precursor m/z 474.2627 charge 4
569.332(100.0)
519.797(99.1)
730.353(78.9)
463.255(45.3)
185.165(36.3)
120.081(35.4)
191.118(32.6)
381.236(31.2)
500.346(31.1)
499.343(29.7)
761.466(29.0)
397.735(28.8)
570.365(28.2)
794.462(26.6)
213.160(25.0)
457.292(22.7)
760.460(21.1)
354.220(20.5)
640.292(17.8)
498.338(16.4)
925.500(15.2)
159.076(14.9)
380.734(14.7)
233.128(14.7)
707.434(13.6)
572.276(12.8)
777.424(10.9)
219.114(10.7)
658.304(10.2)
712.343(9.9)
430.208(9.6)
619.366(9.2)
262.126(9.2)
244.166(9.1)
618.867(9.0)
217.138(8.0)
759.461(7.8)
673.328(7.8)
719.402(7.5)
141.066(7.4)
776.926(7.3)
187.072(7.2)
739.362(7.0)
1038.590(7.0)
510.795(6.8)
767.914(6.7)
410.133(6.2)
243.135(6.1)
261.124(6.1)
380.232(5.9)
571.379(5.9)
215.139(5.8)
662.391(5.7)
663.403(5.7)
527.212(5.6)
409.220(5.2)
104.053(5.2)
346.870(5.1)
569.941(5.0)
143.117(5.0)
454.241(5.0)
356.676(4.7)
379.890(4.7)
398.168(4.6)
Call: VLEDGGSVVLMSHLGRPK
Assignment confidence: confident, 99%
Chemical formula: C82H140N24O25S | Monoisotopic mass: 1893.0142 Da | Precursor error: +3.9 ppm | Share of listed intensity explained: 54% | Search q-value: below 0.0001 | Source protein: Phosphoglycerate kinase (pgk, F0RHC6) | Order not shown by the fragments: V1-L2, G15-R16, P17-K18
Interpreted peaks: 104.053: M immonium, 185.165: a2, 213.160: b2, 215.139: internal-LE-CO, 243.135: internal-LE, 244.166: y2, 346.870: y9+++, 354.220: y6++, 379.890: y10+++, 397.735: y7++, 457.292: y4, 463.255: y8++, 510.795: y9-H2O++, 519.797: y9++, 569.332: y10++, 570.365: y5, 618.867: y11++, 619.366: y11++ M+1, 640.292: b7-H2O, 658.304: b7, 662.391: y12++, 707.434: y6, 719.402: y14++, 739.362: b8-H2O, 767.914: y15-H2O++, 776.926: y15++, 777.424: y15++ M+1, 794.462: y7, 925.500: y8, 1038.590: y9

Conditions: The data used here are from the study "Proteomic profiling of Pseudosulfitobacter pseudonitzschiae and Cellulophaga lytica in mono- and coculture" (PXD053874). Organisms in this study: Cellulophaga lytica and Pseudosulfitobacter pseudonitzschiae. Sample conditions: material: cells from agar colonies; medium: RMAR agar (1.2% agar). The sample was digested using trypsin. MS instrument: Orbitrap Exploris 480 | fragmentation: HCD.